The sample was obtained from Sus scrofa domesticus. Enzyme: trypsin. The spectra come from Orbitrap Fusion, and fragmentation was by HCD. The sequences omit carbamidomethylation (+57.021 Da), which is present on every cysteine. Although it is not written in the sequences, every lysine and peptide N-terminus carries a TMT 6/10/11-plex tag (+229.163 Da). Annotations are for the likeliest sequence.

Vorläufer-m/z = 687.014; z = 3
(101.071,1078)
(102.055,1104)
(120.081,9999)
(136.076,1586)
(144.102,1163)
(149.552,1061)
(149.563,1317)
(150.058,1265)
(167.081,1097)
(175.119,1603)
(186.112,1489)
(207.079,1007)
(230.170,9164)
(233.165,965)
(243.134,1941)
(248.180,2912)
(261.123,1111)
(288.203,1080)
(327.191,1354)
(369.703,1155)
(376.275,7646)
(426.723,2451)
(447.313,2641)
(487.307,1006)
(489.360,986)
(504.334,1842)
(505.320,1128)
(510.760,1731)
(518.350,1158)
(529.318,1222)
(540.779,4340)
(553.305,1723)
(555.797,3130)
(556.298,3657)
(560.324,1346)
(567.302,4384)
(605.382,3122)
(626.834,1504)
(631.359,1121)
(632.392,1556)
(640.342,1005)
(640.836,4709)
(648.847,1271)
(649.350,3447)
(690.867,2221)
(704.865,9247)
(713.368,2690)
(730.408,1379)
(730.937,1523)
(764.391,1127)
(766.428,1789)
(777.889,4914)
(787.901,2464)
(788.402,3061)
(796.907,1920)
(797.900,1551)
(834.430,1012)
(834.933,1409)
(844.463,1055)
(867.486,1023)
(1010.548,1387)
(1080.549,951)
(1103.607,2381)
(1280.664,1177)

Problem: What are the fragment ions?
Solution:
ion	m/z
y1	150.058
y2	207.079
b6^2+	510.760
b7^2+	567.302
b8	1280.664
b8^2+	640.836
b9^2+	704.865
b11^2+	796.907
b11-H2O^2+	787.901
Q immonium	101.071
E immonium	102.055
F immonium	120.081
tag ion	230.170
b11-H2O^2+ iso1	788.402

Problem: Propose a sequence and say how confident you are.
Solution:
  FRCPETLFQPSFIGM (confidence 99%)